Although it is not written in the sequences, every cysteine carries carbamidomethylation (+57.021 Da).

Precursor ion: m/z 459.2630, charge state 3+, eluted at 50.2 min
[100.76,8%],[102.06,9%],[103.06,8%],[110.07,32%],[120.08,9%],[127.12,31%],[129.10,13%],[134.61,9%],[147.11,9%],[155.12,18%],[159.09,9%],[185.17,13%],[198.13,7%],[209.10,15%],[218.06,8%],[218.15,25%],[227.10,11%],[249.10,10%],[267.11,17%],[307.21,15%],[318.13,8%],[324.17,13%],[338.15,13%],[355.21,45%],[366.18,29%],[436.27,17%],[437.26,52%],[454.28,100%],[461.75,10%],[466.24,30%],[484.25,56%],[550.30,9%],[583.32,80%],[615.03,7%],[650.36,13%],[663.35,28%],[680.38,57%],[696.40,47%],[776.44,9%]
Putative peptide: [+26.0157]-KWLPELVEHAK (strong)
Mass error: +0.9 ppm
Intensity explained: 87%
Bond coverage: 8 of 10
From protein: Methylmalonate-semialdehyde/malonate-semialdehyde dehydrogenase [acylating], mitochondrial (ALDH6A1, Q02252)
Residues: 331-341
Order taken from the database: W2-L3, P4-E5
Marked peaks: 102.06 (Imm-E); 110.07 (Imm-H); 127.12 (a1); 129.10 (y1-18); 147.11 (y1); 155.12 (b1); 159.09 (Imm-W); 209.10 (int(HA)); 218.15 (y2); 227.10 (int(PE)); 249.10 (int(EH-18)); 267.11 (int(EH)); 324.17 (b2-17); 338.15 (int(EHA)); 355.21 (y3); 366.18 (int(VEH)); 436.27 (b3-18); 437.26 (b3-17); 454.28 (b3); 461.75 (y8^2); 466.24 (y4-18); 484.25 (y4); 583.32 (y5); 663.35 (b5-17); 680.38 (b5); 696.40 (y6); 776.44 (b6-17)

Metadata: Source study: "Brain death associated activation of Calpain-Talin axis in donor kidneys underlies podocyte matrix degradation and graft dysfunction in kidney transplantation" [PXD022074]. Origin (species): Homo sapiens. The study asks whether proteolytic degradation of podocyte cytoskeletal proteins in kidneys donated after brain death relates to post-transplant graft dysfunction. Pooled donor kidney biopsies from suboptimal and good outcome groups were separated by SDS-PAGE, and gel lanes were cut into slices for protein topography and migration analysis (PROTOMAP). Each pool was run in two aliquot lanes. Recorded for this sample: run type: fraction series; material: kidney cortex biopsy, pooled; fraction: gel slice 13. Enzyme: trypsin. Spectrometer: Q Exactive HF.